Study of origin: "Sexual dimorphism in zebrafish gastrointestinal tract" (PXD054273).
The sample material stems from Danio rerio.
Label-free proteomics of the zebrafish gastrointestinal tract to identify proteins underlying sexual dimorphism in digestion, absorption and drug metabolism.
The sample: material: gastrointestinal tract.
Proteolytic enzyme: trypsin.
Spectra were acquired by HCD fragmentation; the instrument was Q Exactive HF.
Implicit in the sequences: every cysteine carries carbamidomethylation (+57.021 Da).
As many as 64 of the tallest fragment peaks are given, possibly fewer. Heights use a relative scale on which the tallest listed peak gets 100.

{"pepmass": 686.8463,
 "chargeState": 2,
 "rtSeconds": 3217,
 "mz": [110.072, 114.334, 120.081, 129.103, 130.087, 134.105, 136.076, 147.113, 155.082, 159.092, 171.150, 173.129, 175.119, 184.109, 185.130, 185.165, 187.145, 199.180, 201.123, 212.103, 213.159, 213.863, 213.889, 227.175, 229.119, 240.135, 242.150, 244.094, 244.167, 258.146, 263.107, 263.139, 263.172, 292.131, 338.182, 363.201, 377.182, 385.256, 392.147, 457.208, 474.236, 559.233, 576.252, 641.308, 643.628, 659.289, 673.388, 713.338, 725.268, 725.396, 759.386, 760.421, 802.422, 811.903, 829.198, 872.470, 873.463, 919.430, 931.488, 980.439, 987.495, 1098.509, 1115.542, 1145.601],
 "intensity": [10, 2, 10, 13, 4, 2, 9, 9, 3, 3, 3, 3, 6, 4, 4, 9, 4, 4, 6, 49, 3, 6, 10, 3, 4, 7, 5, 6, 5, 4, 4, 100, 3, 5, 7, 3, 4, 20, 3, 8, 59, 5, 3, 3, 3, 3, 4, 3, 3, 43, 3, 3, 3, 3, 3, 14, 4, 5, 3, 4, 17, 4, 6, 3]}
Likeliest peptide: GSIQDFPGADPLR (confidence 99%)
Modifications: none
Elemental formula: C60H93N17O20
Calculated mass: 1371.6783 Da
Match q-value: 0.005
Peak annotations: 120.081 F immonium, 175.119 y1+, 240.135 b3-H2O+, 244.094 int. GAD, 258.146 b3+, 363.201 y7++, 385.256 y3+, 725.396 y7+, 872.470 y8+, 987.495 y9+, 1098.509 y10-NH3+, 1115.542 y10+